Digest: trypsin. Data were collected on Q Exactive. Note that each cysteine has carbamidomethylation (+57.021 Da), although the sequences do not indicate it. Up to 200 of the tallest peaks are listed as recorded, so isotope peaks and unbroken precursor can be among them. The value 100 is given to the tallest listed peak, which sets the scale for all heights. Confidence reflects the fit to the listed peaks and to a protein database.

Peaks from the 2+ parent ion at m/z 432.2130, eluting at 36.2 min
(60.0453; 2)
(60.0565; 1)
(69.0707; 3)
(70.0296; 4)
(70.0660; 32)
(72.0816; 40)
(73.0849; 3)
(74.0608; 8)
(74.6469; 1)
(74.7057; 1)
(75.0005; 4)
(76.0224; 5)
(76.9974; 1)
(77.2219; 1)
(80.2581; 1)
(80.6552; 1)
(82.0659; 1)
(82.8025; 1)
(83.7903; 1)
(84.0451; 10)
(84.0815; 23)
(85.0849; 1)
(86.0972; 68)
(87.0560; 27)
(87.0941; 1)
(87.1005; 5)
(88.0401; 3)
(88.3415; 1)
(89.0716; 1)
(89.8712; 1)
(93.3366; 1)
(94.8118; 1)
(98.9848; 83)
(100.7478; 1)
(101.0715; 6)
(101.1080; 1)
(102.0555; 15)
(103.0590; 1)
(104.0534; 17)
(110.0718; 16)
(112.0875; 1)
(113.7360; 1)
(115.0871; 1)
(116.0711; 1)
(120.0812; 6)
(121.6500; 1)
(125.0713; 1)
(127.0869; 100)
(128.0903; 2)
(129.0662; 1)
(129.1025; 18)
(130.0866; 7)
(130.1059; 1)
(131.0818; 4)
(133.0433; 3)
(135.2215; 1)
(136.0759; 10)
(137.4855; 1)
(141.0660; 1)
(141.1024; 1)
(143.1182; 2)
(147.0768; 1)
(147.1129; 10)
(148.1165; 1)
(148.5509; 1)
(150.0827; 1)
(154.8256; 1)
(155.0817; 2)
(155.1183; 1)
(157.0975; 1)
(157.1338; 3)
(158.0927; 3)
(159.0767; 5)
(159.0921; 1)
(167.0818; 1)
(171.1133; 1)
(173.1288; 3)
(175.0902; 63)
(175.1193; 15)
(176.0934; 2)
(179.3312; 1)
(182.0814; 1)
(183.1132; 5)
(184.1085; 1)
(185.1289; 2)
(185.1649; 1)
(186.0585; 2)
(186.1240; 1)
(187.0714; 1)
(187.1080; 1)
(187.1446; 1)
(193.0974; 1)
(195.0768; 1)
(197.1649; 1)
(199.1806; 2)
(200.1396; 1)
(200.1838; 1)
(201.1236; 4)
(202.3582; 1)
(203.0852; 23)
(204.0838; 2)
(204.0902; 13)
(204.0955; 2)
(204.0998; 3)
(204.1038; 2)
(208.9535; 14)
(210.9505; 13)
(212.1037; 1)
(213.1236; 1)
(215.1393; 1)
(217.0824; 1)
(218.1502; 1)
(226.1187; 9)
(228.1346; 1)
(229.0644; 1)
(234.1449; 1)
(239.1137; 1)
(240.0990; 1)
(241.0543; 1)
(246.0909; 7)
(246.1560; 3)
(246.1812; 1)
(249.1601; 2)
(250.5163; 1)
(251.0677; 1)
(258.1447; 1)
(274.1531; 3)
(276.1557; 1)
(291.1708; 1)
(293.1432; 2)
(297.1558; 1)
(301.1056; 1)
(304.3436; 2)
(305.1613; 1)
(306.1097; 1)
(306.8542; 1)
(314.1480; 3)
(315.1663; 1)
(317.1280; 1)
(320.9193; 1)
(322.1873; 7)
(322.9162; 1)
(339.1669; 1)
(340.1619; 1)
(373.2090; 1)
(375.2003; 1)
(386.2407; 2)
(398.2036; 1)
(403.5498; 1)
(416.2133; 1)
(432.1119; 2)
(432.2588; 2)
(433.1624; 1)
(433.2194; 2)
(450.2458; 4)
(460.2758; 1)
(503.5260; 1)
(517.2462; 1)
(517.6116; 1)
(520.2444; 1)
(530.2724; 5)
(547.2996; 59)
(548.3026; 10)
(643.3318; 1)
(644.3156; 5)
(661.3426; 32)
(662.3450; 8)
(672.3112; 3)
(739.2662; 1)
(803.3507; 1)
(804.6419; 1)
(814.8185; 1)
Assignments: 175.1193 y1, 322.1873 y2, 450.2458 y3, 547.2996 y4, 274.1531 y4 2+, 661.3426 y5, 203.0852 b2, 317.1280 b3, 158.0927 y1-NH3, 305.1613 y2-NH3, 530.2724 y4-NH3, 644.3156 y5-NH3, 175.0902 a2, 340.1619 internal NPQ, 70.0660 immonium P, 84.0451 immonium Q-NH3, 87.0560 immonium N, 101.0715 immonium Q, 104.0534 immonium M, 112.0875 immonium R-NH3, 120.0812 immonium F, 176.0934 a2 M+1, 548.3026 y4 M+1, 662.3450 y5 M+1
Best candidate: AMNPQFR
Confidence in the match: 98%
Other contenders: none close
Modified residues: none
Molecular formula: C37H58N12O10S
Theoretical neutral mass: 862.4120 Da
Cleavages seen: 5 of 6
Termini: one end was not made by the enzyme